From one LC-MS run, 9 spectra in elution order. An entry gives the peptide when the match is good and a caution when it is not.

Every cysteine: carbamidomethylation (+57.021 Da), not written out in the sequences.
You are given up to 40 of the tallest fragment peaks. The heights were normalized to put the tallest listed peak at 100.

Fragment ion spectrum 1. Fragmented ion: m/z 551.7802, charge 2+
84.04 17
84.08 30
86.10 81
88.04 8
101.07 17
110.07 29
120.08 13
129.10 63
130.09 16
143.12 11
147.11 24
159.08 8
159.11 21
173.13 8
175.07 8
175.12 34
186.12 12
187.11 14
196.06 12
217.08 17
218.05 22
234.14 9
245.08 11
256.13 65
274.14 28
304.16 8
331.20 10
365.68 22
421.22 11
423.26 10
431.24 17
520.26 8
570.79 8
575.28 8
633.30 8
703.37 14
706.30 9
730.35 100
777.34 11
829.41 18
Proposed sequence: SSVVPSDGQAR
Confidence in the match: secure
Modified residues: none; Explained intensity: 41%; Bonds covered: 6 of 10; Protein: Single stranded DNA-binding protein 3b (ssbp3b, D0EWT5); Stretches of unproven order: S6-D7, G8-A10
Fragment assignments:
ion	m/z
y7	730.35
b3-H2O	256.13
y1	175.12
b3	274.14
y7++	365.68
y8	829.41
Imm-Q-NH3	84.04
Imm-Q	101.07
y4	431.24
y6	633.30
b2	175.07
Imm-D	88.04

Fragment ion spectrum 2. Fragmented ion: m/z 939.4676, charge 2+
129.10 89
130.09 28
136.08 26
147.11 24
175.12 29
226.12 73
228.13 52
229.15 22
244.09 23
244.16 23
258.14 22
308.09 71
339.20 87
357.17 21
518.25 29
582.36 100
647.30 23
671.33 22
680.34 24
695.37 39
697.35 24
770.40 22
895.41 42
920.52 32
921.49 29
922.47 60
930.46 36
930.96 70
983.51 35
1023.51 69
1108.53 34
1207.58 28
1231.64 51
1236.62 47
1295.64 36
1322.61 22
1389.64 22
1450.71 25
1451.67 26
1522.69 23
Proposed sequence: KGVAAEDVNVTFEDQQK
Confidence in the match: secure
Modified residues: none; Explained intensity: 49%; Bonds covered: 9 of 16; Protein: Prefoldin subunit 4 (pfdn4, F1R0Z8); Stretches of unproven order: K1-A4, N9-V10, T11-F12, D14-Q16
Fragment assignments:
ion	m/z
y1-H2O	129.10
b4-NH3	339.20
precursor-NH3++	930.96
int(GVA)	228.13
b12	1231.64
y7	895.41
precursor-H2O++	930.46
b10	983.51
y9	1108.53
y4	518.25
y1-NH3	130.09
y10	1207.58
y12	1451.67
y1	147.11
y13	1522.69
y5	647.30
b7	671.33
y11	1322.61
b8	770.40
y2-NH3	258.14

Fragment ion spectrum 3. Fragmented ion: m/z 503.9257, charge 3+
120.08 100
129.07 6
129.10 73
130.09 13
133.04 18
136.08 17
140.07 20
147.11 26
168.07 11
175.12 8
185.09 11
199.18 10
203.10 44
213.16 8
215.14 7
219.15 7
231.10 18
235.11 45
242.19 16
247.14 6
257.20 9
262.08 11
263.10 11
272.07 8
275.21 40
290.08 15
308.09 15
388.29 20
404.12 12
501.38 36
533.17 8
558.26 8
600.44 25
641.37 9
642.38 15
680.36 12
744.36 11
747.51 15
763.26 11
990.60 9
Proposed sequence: TECENEFVLIKK
Confidence in the match: secure
Modified residues: only the fixed ones; Explained intensity: 72%; Bonds covered: 8 of 11; Protein: Keratin, type II cytoskeletal 8 (krt8, Q6NWF6); Stretches of unproven order: T1-E2, C3-E4, N5-E6
Fragment assignments:
ion	m/z
Imm-F	120.08
y1-H2O	129.10
a2	203.10
y2	275.21
y4	501.38
y1	147.11
y5	600.44
y3	388.29
b2	231.10
Imm-C(cam)	133.04
int(IK)	242.19
int(EC)	290.08
y6	747.51
y1-NH3	130.09
int(CEN)	404.12
b6	763.26
int(EC-CO)	262.08
y8	990.60
y2-H2O	257.20
int(VL)	213.16
int(ECEN)	533.17
int(EC-H2O)	272.07
int(FV-CO)	219.15
int(FV)	247.14

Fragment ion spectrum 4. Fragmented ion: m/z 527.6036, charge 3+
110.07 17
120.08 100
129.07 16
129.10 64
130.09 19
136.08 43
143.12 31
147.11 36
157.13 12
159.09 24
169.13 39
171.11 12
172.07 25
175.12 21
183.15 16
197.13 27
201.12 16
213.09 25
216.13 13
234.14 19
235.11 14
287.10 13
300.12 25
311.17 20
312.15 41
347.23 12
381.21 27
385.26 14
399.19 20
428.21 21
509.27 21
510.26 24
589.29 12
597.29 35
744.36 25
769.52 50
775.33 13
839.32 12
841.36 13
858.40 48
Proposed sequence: KSPDVPVNFSEFSK
Confidence in the match: secure
Modified residues: none; Explained intensity: 54%; Bonds covered: 9 of 13; Protein: High mobility group protein B2 (hmgb2b, Q66IB6); Stretches of unproven order: K1-S2, P3-D4, V5-V7
Fragment assignments:
ion	m/z
Imm-F	120.08
y1-H2O	129.10
y7	858.40
int(PDV)	312.15
y1	147.11
y5	597.29
y3	381.21
y6	744.36
int(SPD)	300.12
y4	510.26
b5-H2O	509.27
b4	428.21
int(PVN)	311.17
int(SPDV)	399.19
y2	234.14
y1-NH3	130.09
b2	216.13

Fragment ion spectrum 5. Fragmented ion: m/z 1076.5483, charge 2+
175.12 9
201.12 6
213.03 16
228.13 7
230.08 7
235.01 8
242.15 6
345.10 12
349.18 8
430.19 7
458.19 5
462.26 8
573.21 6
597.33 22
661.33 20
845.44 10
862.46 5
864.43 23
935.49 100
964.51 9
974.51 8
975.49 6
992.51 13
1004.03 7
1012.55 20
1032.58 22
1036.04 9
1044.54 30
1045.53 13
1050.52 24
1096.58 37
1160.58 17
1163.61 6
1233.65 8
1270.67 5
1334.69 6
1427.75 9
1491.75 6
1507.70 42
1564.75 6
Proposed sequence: VAIQLNDTHPAM[Oxidation]AIPELM[Oxidation]R
Confidence in the match: uncertain
Fragment assignments:
ion	m/z
y10-CH4SO	1096.58
precursor-CH4SO++	1044.54
y5-CH4SO	597.33
y5	661.33
y10	1160.58
b9	992.51
y1	175.12
b9-H2O	974.51
b14	1491.75
b9-NH3	975.49
y12-CH4SO	1334.69

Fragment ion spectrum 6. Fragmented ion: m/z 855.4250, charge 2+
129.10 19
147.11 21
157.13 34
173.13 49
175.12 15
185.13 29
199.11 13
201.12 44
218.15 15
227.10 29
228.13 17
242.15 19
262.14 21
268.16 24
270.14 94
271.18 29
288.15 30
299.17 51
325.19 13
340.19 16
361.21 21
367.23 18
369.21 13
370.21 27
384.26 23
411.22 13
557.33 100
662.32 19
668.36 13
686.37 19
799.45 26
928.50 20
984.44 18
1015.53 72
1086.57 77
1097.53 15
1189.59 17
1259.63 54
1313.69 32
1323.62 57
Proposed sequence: SLSVPELTQQM[Oxidation]FDAK
Confidence in the match: secure
Modified residues: oxidation on M11; Explained intensity: 37%; Bonds covered: 7 of 14; Protein: Tubulin beta chain (tubb4bl, Q08C80); Stretches of unproven order: S1-L2, P5-E6, T8-D13
Fragment assignments:
ion	m/z
b3-H2O	270.14
y11	1323.62
y11-CH4SO	1259.63
a2	173.13
b2	201.12
b3	288.15
y1	147.11
y1-H2O	129.10
y11++	662.32
y8	984.44
int(PEL)	340.19
y9	1097.53
y2	218.15
b4-H2O	369.21

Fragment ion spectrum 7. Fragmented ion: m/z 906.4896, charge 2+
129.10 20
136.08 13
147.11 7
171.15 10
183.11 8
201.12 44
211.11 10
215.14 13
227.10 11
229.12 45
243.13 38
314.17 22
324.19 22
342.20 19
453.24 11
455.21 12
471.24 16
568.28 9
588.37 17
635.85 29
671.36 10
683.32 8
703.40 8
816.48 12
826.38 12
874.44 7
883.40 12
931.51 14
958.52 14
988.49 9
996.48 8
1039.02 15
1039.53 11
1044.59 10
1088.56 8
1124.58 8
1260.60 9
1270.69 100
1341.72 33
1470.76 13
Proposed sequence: EVLEAPEIDLDAELKK
Confidence in the match: secure
Modified residues: none; Explained intensity: 79%; Bonds covered: 10 of 15; Protein: Titin isoform X1 (ttn.1, A0AC58GHJ4); Stretches of unproven order: E1-V2, P6-E7, A12-K15
Fragment assignments:
ion	m/z
y11	1270.69
b2	229.12
a2	201.12
int(LE)	243.13
y12	1341.72
y11++	635.85
b3-H2O	324.19
int(LEA)	314.17
y1-H2O	129.10
b3	342.20
y5	588.37
b4	471.24
y8	931.51
int(LE-CO)	215.14
y13	1470.76
int(PEID)	455.21
y7	816.48
int(PE)	227.10
b4-H2O	453.24
b2-H2O	211.11
y9	1044.59
y12++	671.36
b9	996.48
int(PEIDLD)	683.32
y6	703.40
y1	147.11

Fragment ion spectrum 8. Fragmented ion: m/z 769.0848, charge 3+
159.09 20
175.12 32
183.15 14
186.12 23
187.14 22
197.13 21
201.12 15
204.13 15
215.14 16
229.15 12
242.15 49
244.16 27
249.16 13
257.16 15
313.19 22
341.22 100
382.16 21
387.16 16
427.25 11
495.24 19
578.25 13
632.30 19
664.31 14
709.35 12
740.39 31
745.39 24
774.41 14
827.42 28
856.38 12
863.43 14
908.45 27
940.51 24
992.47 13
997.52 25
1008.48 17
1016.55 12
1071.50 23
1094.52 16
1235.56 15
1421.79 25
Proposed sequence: LQSKPQDALEGVVLSPPLEER
Confidence in the match: probable
Modified residues: none; Explained intensity: 19%; Bonds covered: 5 of 20; Protein: ATPase family AAA domain containing 3 (atad3, Q6NZU8); Stretches of unproven order: L1-Q2, S3-V13, P16-E20
Fragment assignments:
ion	m/z
b2	242.15
y1	175.12
y6	740.39
y7	827.42
y8	940.51

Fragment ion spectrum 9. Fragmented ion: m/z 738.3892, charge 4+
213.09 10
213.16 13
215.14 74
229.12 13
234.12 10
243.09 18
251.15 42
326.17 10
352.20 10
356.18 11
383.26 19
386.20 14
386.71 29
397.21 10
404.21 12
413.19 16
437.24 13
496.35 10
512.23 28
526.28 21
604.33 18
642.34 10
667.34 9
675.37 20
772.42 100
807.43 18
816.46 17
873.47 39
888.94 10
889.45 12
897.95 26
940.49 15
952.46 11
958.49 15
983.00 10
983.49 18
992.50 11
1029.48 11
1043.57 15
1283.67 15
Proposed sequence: LHTSDLKYPDLPGLEDLGITPASIEQK
Confidence in the match: secure
Modified residues: none; Explained intensity: 76%; Bonds covered: 13 of 26; Protein: NADH dehydrogenase [ubiquinone] 1 alpha subcomplex subunit 9, mitochondrial (ndufa9a, A8E515); Stretches of unproven order: L1-H2, S4-L6, K7-Y8, P9-L11, P12-D16, S23-I24, E25-K27
Fragment assignments:
ion	m/z
y7	772.42
int(IT)	215.14
b2	251.15
y8	873.47
y7++	386.71
int(PGLED)	512.23
b16++	897.95
y6	675.37
y5	604.33
b18++ iso1	983.49
y10	1043.57
b11	1283.67
b8	958.49
b8-H2O	940.49
y3-H2O	386.20
y8++	437.24
int(DL)	229.12
y3	404.21
b16-H2O++ iso1	889.45
int(PGLE)	397.21
b11++	642.34
b3	352.20
b16-H2O++	888.94
b18++	983.00
int(PDL)	326.17
int(PD)	213.09
b6	667.34

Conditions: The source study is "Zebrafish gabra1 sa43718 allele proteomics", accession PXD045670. Taxon: Danio rerio. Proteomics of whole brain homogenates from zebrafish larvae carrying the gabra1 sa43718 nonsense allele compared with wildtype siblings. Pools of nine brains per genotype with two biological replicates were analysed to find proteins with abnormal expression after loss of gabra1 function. TCA precipitation, PreOmics iST tryptic digestion, C18 nanoLC (180 min gradient), Q Exactive Plus DDA top10 positive mode, label-free spectral counts. The proteins were cleaved with trypsin.